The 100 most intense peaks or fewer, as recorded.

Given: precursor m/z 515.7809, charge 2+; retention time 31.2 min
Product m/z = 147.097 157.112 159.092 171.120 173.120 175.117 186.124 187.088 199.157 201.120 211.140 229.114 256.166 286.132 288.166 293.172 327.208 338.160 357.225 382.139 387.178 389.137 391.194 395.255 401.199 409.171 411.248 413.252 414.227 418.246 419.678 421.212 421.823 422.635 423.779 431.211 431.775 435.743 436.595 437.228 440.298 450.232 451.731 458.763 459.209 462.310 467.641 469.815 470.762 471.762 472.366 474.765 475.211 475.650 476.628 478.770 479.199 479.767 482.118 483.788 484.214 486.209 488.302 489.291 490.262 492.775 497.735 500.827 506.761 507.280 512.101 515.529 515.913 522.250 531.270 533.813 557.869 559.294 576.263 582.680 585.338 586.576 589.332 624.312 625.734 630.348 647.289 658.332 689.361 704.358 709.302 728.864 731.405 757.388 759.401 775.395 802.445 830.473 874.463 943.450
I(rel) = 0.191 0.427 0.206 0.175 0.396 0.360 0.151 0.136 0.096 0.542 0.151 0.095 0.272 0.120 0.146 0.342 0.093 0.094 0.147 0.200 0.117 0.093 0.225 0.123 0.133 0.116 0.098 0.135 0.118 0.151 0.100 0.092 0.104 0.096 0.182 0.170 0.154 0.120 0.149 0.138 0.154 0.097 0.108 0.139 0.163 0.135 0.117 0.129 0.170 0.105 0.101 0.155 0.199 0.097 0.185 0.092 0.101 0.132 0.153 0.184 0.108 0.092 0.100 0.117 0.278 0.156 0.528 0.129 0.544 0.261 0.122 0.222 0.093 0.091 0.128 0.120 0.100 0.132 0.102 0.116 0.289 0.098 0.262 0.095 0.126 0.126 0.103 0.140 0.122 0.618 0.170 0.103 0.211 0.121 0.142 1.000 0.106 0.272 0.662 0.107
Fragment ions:
  175.117 y(1)
  391.194 y(3)
  490.262 y(4)
  589.332 y(5)
  704.358 y(6)
  775.395 y(7)
  874.463 y(8)
  256.166 b(3)
  757.388 y(7)-H2O
Top candidate: GVVADVVSER
Match confidence: almost certain
PTMs: none
Precursor mass error: +1.7 ppm
Explained intensity: 21%
Cleavages seen: 7 of 9
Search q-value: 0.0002
Protein: Lsm12, putative (TGME49_232720, A0A125YLI2)
Species: Toxoplasma gondii

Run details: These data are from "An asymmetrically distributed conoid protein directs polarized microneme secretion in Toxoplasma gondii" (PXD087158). The sample derives from Toxoplasma gondii ME49. Conditions of this sample: extract: streptavidin enrichment of biotinylated proteins, in-gel tryptic digest. The peptides result from digestion with trypsin.